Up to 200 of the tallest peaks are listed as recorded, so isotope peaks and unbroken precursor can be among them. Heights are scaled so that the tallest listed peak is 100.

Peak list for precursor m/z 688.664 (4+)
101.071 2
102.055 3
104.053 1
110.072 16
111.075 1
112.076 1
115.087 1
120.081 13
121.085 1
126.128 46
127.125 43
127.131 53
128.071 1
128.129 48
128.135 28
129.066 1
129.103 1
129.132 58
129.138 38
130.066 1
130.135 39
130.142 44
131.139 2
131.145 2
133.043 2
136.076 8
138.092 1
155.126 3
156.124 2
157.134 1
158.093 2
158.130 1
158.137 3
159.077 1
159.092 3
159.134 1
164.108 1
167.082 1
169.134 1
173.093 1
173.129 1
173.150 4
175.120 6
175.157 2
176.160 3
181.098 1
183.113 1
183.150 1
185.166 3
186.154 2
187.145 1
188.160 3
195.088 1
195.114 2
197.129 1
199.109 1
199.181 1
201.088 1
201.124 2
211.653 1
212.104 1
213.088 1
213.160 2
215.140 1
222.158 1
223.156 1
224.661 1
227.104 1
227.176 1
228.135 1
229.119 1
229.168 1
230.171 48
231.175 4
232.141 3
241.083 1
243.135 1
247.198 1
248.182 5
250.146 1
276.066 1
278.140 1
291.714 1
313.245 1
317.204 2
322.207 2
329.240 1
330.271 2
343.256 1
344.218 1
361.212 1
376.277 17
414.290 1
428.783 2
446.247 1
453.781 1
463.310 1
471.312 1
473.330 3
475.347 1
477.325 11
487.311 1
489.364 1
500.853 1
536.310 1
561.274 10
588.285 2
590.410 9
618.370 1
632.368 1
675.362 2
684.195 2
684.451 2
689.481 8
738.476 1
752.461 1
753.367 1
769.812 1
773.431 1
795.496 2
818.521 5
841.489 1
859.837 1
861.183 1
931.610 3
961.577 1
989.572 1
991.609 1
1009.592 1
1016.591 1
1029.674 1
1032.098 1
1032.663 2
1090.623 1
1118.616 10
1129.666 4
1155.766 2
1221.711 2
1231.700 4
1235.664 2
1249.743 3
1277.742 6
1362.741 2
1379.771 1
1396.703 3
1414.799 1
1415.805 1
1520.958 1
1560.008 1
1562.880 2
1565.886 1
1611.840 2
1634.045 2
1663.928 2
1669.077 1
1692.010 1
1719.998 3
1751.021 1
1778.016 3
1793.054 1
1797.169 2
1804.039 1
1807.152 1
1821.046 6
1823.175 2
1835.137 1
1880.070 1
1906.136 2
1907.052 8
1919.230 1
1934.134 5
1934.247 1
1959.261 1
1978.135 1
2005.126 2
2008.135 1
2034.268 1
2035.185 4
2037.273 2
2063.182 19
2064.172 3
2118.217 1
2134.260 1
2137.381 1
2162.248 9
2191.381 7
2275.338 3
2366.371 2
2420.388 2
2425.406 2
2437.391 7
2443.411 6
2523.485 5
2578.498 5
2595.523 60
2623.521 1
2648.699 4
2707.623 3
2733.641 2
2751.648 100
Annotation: 102.055 -> E immonium; 104.053 -> M immonium; 126.128 -> reporter; 127.125 -> reporter; 127.131 -> reporter; 128.129 -> reporter; 128.135 -> reporter; 129.132 -> reporter; 129.138 -> reporter; 130.135 -> reporter; 130.142 -> reporter; 131.139 -> reporter; 131.145 -> reporter; 230.171 -> whole tag; 231.175 -> whole tag isotope; 317.204 -> b(1); 376.277 -> y(1); 446.247 -> b(2); 477.325 -> y(2); 561.274 -> b(3); 590.410 -> y(3); 818.521 -> y(5); 931.610 -> y(6); 961.577 -> a(5); 989.572 -> b(5); 1032.098 -> b(12)^2; 1032.663 -> y(7); 1090.623 -> a(6); 1118.616 -> b(6); 1231.700 -> b(7); 1362.741 -> b(8); 1520.958 -> y(9); 1634.045 -> y(10); 1692.010 -> a(9); 1719.998 -> b(9); 1793.054 -> a(10); 1821.046 -> b(10); 1906.136 -> a(11); 1934.134 -> b(11); 2035.185 -> a(12); 2063.182 -> b(12); 2064.172 -> b(12) isotope; 2134.260 -> a(13); 2162.248 -> b(13); 2191.381 -> y(13); 2275.338 -> b(14); 2751.648 -> precursor
Call: [TMT6plex]-SEDK[TMT6plex]AEIMK[TMT6plex]TLEVLTK[TMT6plex]
Estimated probability: 99%
PTMs: a TMT 6/10/11-plex tag on the N-terminus, a TMT 6/10/11-plex tag on K4, a TMT 6/10/11-plex tag on K9 and a TMT 6/10/11-plex tag on K16
Elemental formula: C111[13C]16H219N23[15N]4O36S
Theoretical neutral mass: 2750.6275 Da
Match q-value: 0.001
Residues whose order the peaks leave open: K4-A5

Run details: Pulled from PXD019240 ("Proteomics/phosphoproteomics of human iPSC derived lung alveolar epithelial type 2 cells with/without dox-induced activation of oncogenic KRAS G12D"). Sample origin: Homo sapiens. Experimental condition: strain: iPSC line with NKX2-1 GFP and SFTPC tdTomato reporters; material: iPSC-derived alveolar epithelial type 2 cells; genotype: doxycycline-inducible KRAS G12D in AAVS1; extract: whole proteome; tmt mix: doxycycline vs vehicle. The proteins were cleaved with trypsin. Acquisition was done on Q Exactive HF-X. Fragment peaks have been charge-reduced to 1+ wherever their charge could be determined.